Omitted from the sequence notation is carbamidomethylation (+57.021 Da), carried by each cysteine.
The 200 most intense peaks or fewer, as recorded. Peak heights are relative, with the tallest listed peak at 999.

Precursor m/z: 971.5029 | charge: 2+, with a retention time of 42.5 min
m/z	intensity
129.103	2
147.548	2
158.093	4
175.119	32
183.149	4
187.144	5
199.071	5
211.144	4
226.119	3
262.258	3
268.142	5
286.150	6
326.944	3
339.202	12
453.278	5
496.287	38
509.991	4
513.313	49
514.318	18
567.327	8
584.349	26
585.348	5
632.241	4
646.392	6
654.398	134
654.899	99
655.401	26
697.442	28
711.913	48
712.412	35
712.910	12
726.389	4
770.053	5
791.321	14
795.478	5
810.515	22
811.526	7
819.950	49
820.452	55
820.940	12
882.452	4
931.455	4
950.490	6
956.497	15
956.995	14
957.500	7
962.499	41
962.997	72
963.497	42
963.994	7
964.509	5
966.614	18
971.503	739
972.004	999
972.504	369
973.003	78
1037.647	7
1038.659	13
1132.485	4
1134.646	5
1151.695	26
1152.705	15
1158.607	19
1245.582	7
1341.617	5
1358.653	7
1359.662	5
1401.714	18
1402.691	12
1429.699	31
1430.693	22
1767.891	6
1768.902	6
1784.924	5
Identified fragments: 972.004 -> prec++ isotope | 971.503 -> prec++ | 972.504 -> prec++ 2nd isotope | 654.398 -> y12++ | 654.899 -> y12++ isotope | 973.003 -> prec++ 3rd isotope | 962.997 -> prec-NH3++ | 820.452 -> y15++ isotope | 513.313 -> y4 | 819.950 -> y15++ | 711.913 -> y13++ | 963.497 -> prec-NH3++ isotope | 962.499 -> prec-H2O++ | 496.287 -> y4-NH3 | 712.412 -> y13++ isotope | 175.119 -> y1 | 1429.699 -> b14 | 697.442 -> y6 | 584.349 -> y5 | 655.401 -> y12++ 2nd isotope | 1151.695 -> y11 | 810.515 -> y7 | 1430.693 -> b14 isotope | 966.614 -> y9 | 514.318 -> y4 isotope | 1152.705 -> y11 isotope | 791.321 -> b7 | 339.202 -> int(PLQ) | 712.910 -> y13++ 2nd isotope | 567.327 -> y5-NH3 | 1358.653 -> b13 | 811.526 -> y7 isotope | 1037.647 -> y10 | 963.994 -> prec-NH3++ 2nd isotope | 1245.582 -> b12 | 1768.902 -> b17 isotope | 286.150 -> y2-NH3 | 1767.891 -> b17 | 585.348 -> y5 isotope | 1359.662 -> b13 isotope | 1134.646 -> y11-NH3 | 1341.617 -> b13-NH3 | 158.093 -> y1-NH3 | 1132.485 -> b11 | 183.149 -> int(PL-CO) | 211.144 -> int(PL)
Leading candidate: SSESEDRNAGVILAPLQR (very high, 99%)
Chemical formula: C80H136N26O30 | Monoisotopic mass: 1940.9916 Da | Error: -0.2 ppm | Share of listed intensity explained: 94% | Source protein: Nicotinamide/nicotinic acid mononucleotide adenylyltransferase 1 (NMNAT1, Q9HAN9) | Location: 255-272 | Organism: Homo sapiens | Precursor neutral mass: 1940.991 Da

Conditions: Species: Homo sapiens. The spectra were recorded with HCD fragmentation.